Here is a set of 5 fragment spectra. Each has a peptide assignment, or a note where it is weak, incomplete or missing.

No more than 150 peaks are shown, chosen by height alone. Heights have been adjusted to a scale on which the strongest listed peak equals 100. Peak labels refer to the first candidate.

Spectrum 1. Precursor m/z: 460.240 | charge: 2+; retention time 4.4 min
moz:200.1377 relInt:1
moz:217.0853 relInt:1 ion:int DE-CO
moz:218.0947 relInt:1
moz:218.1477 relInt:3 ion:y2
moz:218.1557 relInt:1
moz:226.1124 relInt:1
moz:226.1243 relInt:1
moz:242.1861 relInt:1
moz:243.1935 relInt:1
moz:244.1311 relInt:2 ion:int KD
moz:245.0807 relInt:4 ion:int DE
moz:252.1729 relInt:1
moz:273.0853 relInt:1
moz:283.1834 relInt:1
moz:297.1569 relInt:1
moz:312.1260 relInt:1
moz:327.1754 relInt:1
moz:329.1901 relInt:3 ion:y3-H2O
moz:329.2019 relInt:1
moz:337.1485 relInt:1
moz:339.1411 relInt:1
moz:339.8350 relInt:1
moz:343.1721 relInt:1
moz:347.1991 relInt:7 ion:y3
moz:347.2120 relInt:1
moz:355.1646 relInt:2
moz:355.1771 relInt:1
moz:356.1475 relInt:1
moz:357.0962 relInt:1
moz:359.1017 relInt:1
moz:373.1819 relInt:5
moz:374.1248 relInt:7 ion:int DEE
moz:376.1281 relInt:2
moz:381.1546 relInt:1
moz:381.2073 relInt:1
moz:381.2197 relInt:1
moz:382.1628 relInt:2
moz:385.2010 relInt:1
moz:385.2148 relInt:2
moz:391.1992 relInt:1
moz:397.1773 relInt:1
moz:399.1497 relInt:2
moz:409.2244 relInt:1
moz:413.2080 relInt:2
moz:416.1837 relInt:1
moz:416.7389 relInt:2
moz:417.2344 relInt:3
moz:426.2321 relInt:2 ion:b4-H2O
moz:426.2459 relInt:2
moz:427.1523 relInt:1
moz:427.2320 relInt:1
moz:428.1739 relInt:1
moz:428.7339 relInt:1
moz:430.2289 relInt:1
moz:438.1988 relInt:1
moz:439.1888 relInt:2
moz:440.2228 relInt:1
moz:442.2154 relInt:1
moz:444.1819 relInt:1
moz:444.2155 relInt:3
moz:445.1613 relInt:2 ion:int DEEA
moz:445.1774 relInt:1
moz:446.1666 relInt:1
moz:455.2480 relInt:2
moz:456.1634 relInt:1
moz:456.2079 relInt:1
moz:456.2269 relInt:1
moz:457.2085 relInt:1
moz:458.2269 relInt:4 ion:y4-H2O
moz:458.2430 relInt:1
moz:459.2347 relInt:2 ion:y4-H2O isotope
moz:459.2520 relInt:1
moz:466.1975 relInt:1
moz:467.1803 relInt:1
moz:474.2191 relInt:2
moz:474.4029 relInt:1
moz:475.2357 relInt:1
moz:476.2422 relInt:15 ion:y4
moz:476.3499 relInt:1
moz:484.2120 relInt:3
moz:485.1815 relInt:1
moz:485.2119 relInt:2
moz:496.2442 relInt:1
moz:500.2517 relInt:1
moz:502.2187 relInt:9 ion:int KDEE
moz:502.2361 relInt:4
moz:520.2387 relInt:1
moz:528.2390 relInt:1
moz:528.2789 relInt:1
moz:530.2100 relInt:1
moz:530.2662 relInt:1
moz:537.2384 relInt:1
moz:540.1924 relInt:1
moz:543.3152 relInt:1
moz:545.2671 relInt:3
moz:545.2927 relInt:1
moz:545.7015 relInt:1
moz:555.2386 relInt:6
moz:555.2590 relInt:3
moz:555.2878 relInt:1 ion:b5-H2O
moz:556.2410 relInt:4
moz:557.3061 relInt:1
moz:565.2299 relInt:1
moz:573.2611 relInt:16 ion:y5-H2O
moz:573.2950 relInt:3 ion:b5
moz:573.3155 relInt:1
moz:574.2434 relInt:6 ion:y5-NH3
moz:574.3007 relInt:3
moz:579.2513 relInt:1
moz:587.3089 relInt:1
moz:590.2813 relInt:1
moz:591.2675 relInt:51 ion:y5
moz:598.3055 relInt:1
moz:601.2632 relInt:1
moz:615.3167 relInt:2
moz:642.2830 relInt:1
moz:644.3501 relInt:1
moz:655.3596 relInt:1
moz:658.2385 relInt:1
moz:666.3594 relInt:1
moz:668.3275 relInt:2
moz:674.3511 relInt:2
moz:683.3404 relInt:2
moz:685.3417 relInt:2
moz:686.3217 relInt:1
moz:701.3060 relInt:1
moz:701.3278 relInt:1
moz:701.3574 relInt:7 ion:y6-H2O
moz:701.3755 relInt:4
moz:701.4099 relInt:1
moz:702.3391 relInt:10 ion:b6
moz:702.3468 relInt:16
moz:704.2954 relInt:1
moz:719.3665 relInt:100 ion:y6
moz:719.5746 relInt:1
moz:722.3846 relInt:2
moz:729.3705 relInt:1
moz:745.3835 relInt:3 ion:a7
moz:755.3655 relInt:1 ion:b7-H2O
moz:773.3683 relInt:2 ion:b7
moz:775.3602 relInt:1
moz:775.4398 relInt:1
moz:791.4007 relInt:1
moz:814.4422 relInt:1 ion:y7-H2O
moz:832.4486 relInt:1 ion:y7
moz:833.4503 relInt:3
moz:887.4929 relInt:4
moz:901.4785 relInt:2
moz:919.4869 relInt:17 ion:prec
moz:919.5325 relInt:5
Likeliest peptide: SIKDEEAK
Est. probability: 99%
Theoretical neutral mass: 918.4658 Da
Share of listed intensity explained: 60%
Specificity: one end was not made by the enzyme
Residues the ladder does not order: none

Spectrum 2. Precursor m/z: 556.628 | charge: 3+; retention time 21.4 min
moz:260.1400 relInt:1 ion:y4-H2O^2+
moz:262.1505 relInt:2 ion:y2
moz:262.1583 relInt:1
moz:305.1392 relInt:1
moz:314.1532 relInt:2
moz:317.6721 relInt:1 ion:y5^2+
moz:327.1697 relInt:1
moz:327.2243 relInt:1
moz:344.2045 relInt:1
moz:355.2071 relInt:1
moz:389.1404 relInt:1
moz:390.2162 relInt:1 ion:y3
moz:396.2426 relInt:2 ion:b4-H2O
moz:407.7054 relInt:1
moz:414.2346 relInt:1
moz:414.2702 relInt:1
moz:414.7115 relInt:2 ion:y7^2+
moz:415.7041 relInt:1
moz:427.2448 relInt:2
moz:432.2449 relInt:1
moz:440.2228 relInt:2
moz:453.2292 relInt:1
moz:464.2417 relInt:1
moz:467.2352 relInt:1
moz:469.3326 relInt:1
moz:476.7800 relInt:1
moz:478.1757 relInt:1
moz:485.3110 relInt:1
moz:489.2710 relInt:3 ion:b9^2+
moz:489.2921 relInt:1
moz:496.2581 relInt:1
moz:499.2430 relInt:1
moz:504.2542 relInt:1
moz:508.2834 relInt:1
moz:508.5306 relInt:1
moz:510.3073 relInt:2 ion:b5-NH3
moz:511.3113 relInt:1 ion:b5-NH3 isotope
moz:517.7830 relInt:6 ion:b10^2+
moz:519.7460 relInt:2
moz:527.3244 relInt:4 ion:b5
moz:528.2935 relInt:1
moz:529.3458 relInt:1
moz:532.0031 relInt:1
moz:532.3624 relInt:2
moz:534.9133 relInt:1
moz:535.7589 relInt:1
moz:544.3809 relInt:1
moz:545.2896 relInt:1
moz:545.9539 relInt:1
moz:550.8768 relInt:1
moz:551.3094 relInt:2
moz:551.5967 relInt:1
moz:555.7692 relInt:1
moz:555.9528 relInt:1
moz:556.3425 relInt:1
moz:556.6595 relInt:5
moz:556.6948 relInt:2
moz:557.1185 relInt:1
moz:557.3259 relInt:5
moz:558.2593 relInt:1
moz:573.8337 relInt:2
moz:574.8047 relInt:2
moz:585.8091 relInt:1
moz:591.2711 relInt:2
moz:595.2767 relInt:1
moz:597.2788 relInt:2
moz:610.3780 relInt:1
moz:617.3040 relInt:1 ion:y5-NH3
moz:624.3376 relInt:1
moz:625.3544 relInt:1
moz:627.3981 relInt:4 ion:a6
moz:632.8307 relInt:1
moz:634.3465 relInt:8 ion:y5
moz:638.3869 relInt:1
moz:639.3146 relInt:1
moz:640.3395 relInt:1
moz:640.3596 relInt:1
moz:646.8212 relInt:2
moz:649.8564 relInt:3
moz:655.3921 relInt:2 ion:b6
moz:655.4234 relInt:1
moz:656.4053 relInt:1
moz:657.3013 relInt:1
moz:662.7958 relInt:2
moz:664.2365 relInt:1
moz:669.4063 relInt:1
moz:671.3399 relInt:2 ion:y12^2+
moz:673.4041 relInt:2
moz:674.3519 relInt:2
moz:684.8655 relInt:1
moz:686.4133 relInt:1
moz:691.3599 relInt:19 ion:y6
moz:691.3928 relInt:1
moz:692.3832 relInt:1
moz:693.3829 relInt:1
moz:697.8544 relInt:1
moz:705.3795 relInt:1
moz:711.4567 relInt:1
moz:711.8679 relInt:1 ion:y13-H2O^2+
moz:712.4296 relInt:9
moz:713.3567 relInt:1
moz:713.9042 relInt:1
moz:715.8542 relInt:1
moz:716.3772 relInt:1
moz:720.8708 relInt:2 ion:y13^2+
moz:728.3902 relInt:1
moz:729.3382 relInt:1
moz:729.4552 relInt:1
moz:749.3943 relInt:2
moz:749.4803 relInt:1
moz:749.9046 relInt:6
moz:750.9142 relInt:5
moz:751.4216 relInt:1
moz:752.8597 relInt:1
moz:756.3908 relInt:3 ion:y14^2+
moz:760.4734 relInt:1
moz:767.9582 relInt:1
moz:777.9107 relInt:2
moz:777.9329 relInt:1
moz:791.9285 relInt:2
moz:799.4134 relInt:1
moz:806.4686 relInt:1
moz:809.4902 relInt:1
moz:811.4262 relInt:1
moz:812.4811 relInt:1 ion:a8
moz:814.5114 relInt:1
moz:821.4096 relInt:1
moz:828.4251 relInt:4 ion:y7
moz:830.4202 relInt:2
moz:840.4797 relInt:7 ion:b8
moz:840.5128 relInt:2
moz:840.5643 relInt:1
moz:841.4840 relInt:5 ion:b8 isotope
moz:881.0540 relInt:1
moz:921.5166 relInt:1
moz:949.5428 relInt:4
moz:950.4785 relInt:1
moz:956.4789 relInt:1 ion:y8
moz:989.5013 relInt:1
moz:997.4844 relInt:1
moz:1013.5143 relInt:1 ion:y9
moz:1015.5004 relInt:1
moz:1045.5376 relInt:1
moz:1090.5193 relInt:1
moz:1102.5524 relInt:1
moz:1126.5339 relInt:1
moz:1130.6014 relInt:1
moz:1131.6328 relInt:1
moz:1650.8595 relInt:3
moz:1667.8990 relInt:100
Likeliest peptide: RAVSLQGQHGPFQSR
Est. probability: 99%
Theoretical neutral mass: 1666.8652 Da
Share of listed intensity explained: 25%
Specificity: one end was not made by the enzyme
Residues the ladder does not order: S4-L5, P11-F12, S14-R15

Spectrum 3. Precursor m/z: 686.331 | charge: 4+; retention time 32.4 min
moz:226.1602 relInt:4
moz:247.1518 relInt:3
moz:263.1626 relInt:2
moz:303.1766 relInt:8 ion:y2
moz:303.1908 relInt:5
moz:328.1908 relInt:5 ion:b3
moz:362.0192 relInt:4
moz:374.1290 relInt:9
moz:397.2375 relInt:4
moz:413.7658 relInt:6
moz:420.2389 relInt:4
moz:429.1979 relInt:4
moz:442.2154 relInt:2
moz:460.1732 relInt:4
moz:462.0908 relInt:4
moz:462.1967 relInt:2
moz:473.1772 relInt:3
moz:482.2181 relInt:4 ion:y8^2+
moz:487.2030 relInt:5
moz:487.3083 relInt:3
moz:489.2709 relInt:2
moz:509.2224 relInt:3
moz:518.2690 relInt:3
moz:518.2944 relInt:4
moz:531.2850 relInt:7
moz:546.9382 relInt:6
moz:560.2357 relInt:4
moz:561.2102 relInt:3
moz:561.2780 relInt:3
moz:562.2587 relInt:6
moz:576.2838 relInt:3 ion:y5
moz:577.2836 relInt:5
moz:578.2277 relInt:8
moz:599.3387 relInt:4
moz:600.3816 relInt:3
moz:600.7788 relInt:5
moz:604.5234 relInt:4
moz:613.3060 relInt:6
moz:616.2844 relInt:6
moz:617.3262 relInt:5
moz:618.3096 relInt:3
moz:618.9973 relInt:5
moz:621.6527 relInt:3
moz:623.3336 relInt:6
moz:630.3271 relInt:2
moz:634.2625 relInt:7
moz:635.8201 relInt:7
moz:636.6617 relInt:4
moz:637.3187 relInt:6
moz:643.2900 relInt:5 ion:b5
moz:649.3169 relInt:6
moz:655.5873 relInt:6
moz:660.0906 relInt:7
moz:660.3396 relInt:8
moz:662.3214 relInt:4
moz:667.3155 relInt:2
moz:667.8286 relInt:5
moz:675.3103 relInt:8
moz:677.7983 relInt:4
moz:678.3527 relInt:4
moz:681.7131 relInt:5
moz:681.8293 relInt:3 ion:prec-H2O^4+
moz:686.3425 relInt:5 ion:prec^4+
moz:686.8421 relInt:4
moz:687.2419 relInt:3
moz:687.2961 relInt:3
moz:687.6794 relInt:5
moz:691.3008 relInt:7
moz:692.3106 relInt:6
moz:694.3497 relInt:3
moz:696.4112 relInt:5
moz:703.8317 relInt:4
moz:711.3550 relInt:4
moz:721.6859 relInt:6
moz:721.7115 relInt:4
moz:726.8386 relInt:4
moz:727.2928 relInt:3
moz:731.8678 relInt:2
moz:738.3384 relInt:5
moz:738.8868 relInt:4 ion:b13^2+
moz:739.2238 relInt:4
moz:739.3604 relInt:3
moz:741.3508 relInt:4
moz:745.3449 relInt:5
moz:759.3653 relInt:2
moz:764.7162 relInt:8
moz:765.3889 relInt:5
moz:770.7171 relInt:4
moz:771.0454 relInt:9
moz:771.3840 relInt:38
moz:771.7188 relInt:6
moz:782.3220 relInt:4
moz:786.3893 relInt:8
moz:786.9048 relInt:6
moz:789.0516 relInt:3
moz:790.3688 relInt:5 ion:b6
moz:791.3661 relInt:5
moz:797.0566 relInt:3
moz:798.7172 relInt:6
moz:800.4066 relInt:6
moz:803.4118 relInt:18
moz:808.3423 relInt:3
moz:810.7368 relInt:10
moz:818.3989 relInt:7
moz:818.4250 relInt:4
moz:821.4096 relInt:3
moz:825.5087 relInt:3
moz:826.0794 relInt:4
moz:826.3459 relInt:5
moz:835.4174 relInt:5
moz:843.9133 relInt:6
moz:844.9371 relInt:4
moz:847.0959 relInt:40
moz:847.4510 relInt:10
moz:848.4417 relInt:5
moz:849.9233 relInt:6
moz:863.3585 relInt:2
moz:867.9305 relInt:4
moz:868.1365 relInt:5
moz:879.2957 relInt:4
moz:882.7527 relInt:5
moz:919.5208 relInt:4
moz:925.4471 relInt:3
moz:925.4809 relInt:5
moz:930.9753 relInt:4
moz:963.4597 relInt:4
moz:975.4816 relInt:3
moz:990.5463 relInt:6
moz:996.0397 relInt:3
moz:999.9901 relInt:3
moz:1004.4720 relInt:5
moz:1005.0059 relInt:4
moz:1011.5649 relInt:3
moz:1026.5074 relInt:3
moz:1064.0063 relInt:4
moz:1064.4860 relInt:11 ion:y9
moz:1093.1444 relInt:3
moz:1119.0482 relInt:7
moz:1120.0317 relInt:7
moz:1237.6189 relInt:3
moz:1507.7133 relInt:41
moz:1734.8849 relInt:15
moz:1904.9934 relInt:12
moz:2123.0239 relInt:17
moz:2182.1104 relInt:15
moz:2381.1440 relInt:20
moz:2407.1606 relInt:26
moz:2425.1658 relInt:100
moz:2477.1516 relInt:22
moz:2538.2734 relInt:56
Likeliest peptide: VLDEE(+57.02)FGIVKGTMTTTHSYTGDQR
Est. probability: 5%
Runners-up: VLDE(+57.02)EFGIVKGTMTTTHSYTGDQR, 5%; VLDEEFGIVK(+57.02)GTMTTTHSYTGDQR, 5%; VLDEEFGIVKGTM(+57.02)TTTHSYTGDQR, 5%
Too few site-determining ions to place the modification firmly.

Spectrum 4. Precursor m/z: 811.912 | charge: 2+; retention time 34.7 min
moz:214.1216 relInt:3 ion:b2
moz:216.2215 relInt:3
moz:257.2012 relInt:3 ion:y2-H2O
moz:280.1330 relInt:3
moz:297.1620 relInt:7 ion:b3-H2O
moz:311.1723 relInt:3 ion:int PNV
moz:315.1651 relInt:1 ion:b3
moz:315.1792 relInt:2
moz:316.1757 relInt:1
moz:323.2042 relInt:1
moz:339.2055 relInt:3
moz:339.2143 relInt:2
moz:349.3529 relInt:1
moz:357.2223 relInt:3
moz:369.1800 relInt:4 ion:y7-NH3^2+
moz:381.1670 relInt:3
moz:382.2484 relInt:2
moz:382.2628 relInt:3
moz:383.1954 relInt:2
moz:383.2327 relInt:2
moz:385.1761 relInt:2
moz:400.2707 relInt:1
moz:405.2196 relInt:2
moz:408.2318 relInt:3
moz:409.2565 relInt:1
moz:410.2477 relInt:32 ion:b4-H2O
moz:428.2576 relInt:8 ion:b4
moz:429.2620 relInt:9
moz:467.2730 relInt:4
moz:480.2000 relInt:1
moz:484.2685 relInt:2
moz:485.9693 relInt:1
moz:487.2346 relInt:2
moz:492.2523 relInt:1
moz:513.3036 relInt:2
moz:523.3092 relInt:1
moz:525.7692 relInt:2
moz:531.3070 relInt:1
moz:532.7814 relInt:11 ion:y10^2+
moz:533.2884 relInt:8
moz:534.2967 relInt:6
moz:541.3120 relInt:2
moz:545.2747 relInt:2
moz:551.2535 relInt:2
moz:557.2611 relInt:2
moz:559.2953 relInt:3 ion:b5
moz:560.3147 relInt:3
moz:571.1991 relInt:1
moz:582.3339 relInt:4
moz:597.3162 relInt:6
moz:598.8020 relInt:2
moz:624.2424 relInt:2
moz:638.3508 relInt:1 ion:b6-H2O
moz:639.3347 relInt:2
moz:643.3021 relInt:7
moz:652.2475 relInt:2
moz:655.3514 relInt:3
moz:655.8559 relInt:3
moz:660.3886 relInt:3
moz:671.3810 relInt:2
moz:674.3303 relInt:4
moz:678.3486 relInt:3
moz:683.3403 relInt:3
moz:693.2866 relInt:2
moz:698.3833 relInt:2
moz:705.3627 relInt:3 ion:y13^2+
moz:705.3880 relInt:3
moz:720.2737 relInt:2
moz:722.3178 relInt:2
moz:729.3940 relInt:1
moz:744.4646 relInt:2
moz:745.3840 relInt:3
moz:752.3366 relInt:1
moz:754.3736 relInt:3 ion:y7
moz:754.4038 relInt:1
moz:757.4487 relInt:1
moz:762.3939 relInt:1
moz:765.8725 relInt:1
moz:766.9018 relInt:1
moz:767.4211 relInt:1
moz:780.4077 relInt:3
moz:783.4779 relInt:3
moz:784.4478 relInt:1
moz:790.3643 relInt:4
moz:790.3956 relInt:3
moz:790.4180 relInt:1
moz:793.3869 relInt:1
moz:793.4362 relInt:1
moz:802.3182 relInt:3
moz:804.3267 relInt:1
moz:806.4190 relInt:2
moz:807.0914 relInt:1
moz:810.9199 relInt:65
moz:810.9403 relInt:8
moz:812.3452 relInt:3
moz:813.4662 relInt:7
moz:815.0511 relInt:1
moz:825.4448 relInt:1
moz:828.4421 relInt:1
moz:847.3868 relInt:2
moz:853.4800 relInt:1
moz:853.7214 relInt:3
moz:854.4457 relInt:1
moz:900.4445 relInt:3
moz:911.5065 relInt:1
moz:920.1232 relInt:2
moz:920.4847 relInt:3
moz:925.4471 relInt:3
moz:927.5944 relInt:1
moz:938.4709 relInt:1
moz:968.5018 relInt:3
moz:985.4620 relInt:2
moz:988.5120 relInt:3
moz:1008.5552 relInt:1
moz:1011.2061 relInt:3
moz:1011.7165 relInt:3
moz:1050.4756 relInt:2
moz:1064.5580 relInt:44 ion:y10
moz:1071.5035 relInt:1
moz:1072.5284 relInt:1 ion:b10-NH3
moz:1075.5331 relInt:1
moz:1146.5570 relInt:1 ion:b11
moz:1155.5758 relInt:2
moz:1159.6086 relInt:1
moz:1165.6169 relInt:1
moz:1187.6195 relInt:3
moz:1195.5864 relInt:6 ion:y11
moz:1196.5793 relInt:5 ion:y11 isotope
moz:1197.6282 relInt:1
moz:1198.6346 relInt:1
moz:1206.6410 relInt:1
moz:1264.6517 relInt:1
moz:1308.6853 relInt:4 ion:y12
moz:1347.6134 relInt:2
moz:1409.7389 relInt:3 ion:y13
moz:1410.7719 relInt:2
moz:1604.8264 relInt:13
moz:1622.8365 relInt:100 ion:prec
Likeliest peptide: (+57.02)-GVTLMPNVGYGSDKK
Est. probability: 35%

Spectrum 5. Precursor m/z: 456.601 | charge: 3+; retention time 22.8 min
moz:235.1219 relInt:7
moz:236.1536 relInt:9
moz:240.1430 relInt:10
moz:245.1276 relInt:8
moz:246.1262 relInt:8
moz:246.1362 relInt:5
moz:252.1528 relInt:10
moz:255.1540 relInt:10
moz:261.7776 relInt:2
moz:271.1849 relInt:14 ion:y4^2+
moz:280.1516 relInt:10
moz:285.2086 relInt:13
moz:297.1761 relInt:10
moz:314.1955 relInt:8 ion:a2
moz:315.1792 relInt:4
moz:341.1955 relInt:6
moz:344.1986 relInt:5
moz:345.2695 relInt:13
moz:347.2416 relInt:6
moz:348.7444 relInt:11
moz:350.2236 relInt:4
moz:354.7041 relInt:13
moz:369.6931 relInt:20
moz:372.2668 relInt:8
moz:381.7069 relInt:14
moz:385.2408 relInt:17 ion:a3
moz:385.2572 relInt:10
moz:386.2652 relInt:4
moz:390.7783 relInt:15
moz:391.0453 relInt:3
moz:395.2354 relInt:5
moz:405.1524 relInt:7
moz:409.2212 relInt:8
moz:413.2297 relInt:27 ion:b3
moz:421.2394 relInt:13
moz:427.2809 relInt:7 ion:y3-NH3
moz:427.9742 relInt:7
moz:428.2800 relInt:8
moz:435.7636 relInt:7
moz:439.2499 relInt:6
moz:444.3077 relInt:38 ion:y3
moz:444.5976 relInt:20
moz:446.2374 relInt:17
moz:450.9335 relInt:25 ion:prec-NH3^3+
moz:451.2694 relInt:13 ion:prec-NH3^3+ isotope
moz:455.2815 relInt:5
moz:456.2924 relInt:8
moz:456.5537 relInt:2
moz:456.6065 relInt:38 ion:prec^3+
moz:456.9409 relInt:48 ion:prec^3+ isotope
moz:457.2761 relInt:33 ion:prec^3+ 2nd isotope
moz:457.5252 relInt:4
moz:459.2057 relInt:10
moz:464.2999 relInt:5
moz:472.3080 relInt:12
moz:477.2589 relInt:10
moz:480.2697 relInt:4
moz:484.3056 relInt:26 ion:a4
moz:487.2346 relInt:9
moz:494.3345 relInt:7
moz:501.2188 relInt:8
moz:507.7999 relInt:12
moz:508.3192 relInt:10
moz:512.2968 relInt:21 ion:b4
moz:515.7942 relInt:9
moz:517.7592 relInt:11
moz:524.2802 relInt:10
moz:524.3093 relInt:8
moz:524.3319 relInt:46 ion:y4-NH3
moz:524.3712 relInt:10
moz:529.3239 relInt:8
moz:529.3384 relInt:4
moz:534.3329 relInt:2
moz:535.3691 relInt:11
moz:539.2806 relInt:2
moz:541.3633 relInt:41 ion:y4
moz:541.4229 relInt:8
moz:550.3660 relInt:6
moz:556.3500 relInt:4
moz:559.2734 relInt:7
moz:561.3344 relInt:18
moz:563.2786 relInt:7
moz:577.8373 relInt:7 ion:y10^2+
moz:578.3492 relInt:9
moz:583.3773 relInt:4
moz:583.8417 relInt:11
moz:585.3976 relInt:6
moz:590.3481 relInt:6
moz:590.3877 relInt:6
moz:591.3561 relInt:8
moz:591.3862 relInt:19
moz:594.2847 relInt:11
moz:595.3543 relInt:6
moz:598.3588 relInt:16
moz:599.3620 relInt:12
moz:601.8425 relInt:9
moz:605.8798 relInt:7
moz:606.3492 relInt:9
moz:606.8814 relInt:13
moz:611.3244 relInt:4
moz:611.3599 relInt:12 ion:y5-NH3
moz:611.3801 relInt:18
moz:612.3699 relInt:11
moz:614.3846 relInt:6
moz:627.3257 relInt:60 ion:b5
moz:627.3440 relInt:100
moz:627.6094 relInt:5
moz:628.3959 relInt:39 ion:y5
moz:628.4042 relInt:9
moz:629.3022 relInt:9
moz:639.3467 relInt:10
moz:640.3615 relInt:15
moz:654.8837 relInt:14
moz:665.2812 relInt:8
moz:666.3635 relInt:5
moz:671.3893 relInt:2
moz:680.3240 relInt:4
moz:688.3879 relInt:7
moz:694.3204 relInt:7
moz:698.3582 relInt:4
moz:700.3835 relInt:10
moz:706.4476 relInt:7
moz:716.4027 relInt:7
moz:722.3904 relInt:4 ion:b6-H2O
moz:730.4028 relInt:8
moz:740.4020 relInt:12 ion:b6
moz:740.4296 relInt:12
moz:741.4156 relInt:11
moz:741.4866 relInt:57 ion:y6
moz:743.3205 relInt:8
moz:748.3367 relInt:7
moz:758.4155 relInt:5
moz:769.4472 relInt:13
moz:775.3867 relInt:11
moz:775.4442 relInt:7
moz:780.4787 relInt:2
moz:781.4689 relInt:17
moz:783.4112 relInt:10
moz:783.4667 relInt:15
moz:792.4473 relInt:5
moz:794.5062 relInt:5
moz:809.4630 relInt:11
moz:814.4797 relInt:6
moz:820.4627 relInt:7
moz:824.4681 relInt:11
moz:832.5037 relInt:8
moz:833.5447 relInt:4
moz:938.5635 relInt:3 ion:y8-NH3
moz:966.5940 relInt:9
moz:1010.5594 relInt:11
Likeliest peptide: (+57.02)-RQAVDISPLRR
Est. probability: 55%

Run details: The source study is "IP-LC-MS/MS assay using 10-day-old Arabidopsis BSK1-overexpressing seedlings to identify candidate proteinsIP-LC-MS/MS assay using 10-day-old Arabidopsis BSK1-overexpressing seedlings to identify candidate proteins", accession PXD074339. The sample under study is from Arabidopsis thaliana. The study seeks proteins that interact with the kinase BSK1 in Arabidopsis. Seedling proteins extracted in sucrose/Tris buffer, anti-GFP magnetic bead immunoprecipitation, DTT reduction, iodoacetamide alkylation, trypsin digestion; Easy-nLC 1200 coupled to timsTOF Pro LC-MS/MS. The sample: material: seedlings; time: 10 days; extract: anti-GFP immunoprecipitation. The peptides come from proteins digested with trypsin. The mass spectrometer used was timsTOF Pro, with CID as the fragmentation method.